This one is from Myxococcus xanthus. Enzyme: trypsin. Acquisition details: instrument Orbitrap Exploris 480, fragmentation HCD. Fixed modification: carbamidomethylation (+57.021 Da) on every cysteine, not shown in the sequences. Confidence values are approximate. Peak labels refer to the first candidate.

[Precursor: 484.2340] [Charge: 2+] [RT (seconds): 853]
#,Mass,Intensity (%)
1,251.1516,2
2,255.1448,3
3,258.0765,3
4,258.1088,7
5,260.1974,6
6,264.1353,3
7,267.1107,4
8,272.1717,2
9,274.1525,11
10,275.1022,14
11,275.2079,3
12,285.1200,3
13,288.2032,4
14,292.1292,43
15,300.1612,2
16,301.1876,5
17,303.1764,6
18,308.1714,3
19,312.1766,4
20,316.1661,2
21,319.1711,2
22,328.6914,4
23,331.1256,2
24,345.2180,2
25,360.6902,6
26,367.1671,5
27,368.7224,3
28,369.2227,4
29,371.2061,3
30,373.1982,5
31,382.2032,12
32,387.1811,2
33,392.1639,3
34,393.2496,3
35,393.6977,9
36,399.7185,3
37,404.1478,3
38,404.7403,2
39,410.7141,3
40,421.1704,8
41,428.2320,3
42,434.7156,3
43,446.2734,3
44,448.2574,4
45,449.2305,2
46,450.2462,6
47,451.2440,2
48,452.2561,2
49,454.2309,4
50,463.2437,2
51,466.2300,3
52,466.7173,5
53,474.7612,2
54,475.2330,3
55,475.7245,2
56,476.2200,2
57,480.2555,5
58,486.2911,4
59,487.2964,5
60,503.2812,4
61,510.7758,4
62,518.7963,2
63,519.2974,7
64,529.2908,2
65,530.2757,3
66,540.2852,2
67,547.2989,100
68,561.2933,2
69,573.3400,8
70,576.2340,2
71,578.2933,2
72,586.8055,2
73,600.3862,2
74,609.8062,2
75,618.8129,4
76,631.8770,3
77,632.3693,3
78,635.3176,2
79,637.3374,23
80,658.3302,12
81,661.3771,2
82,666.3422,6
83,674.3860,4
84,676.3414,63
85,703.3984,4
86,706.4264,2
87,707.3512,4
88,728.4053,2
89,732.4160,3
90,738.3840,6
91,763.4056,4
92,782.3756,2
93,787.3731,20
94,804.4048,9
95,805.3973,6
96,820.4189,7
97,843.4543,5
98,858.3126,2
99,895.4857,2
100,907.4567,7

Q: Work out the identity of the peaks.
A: y3 +AGR at 303.18, y4 +F at 450.25, y5 +P at 547.30, y5++ at 274.15, y6 +E at 676.34, y7 +Q at 804.40, b2 +YQ at 292.13, b3 +E at 421.17, y5-NH3 at 530.28, y6-H2O at 658.33, y7-NH3 at 787.37, y7-H2O++ at 393.70, b2-NH3 at 275.10, b3-NH3 at 404.15, a2 at 264.14, p-H2O++ at 475.23, p-NH3++ at 475.72, internal QE at 258.11, internal PFA at 316.17

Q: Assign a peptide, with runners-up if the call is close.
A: YQEPFAGR (confident)

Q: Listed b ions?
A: b2 and b3.

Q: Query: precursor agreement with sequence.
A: With a calculated m/z of 484.2352, the error comes to -2.6 ppm.